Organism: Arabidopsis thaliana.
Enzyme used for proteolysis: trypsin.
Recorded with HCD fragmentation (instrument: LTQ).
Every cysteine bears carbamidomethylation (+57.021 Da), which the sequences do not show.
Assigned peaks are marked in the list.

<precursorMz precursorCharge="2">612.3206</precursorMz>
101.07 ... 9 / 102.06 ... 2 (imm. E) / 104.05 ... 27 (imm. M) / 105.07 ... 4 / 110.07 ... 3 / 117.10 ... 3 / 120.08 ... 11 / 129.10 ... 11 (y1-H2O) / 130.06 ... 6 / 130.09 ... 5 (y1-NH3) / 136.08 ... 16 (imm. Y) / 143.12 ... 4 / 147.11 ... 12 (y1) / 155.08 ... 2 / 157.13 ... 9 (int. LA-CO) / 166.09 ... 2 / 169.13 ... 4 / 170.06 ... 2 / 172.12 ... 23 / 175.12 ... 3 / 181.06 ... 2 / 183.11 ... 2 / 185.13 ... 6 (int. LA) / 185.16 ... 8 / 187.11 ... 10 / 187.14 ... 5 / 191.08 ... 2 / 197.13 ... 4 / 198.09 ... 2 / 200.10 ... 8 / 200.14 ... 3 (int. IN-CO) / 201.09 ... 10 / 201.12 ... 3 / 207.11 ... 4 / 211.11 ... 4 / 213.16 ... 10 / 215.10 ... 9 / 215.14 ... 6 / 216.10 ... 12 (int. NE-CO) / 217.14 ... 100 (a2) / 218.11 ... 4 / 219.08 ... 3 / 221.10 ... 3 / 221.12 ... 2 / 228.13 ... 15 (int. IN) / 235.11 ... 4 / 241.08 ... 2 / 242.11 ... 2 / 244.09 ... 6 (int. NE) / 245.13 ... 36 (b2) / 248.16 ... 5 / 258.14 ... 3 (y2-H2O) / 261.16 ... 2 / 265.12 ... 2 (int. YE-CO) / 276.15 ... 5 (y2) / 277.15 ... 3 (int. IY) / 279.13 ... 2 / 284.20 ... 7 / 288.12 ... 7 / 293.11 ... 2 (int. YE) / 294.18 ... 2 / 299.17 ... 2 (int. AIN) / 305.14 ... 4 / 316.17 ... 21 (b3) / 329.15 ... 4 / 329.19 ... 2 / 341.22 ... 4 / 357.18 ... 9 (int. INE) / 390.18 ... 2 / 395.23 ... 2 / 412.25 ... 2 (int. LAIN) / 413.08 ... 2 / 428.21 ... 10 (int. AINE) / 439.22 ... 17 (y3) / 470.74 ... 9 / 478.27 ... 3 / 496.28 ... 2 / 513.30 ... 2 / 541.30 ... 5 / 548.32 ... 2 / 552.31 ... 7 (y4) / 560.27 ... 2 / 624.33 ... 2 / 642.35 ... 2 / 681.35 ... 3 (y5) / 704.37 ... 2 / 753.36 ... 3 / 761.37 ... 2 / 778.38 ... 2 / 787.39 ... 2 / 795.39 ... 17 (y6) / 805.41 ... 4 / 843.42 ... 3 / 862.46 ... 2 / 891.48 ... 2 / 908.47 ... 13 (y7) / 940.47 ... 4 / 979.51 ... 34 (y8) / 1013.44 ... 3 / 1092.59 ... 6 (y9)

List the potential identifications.
MLAINEIYEK
Estimated confidence: firm
Other possibilities: none close